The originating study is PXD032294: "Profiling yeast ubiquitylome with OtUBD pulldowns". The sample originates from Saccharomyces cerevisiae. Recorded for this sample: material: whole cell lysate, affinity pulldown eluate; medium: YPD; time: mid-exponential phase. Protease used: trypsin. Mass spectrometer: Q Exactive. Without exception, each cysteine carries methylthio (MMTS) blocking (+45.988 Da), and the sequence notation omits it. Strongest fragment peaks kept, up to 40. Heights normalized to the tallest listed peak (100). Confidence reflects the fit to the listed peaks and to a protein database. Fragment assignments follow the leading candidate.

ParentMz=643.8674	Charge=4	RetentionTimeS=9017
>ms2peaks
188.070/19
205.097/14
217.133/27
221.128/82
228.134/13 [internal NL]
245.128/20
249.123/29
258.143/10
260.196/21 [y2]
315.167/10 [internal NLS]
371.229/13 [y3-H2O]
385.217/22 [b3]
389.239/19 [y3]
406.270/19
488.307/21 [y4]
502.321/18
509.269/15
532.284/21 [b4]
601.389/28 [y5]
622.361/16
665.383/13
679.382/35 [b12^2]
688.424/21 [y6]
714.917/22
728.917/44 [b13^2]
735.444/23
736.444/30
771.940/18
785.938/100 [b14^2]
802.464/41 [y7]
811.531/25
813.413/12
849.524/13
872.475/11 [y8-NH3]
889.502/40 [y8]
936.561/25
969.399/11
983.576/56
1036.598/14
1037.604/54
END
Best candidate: RLDFLLSSRPTAVNLSNSLVEIK
Assignment confidence: almost certain, 99%
Lower-ranked matches: none in contention
Modified residues: none
Monoisotopic mass: 2571.4384 Da
Precursor mass error: +0.8 ppm
Bonds covered: 12 of 22
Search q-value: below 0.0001
Source protein: Methylthioribose-1-phosphate isomerase (MRI1, Q06489)
Protein positions: 98-120
Order taken from the database: R1-D3, L5-A12, I22-K23